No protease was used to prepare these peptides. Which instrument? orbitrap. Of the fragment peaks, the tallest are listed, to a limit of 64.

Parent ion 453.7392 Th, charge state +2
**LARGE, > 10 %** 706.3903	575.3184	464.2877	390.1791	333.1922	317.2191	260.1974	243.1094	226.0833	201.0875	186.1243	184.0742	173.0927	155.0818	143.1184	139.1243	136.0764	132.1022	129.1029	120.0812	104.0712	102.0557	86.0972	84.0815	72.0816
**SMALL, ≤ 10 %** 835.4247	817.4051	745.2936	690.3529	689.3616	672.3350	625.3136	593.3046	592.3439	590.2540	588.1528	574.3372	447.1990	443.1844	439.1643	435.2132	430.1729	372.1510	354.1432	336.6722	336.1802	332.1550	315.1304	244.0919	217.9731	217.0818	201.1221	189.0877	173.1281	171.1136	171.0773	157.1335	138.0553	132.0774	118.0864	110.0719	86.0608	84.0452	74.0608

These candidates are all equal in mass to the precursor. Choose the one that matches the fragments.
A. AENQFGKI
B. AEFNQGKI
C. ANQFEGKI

A fits best. Looking at matched b and y ions, we get 11 for A, 7 for B and 5 for C.

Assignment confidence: high, 99%
Fragment ions: y1+ = 132.1022; y2+ = 260.1974; y3+ = 317.2191; y4+ = 464.2877; y5+ = 592.3439; y6+ = 706.3903; y7+ = 835.4247; b2+ = 201.0875; b3+ = 315.1304; b4+ = 443.1844; b5+ = 590.2540; y5-NH3+ = 575.3184; y6-NH3+ = 689.3616; a2+ = 173.0927; internal-GK = 186.1243; internal-EN-H2O = 226.0833; internal-NQ = 243.1094; internal-EN = 244.0919; internal-FGK = 333.1922; internal-ENQ-H2O = 354.1432; internal-ENQ = 372.1510; internal-NQF = 390.1791; internal-NQFG = 447.1990; Imm-E-H2O = 84.0452; Imm-K-NH3 = 84.0815; Imm-L/I = 86.0972; Imm-E = 102.0557; Imm-F = 120.0812